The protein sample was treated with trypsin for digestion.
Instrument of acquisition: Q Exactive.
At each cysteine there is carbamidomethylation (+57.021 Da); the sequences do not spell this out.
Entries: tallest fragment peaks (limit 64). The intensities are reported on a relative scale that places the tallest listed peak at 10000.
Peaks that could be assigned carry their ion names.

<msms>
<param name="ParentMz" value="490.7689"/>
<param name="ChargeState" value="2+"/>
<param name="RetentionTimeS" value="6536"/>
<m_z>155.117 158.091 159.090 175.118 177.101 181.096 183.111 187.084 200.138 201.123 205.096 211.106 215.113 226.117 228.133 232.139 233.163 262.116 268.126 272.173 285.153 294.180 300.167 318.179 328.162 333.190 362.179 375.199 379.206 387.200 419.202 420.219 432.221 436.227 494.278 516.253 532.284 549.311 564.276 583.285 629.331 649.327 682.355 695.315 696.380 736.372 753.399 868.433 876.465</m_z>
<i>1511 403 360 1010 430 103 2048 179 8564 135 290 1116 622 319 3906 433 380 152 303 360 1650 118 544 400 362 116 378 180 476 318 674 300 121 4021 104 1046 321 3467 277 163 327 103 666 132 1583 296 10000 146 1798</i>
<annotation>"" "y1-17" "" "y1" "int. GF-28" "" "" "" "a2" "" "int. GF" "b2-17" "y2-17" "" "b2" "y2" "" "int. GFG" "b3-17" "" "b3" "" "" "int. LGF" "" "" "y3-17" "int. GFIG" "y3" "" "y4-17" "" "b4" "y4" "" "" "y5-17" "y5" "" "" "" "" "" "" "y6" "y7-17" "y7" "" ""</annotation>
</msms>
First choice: NLGFIGFGR
Probability: 0.99
Modified residues: none
Theoretical neutral mass: 979.5240 Da
Matched intensity: 77%
Backbone bonds with an ion: 7 of 8
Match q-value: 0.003
Order not fixed by the main ion series: N1-L2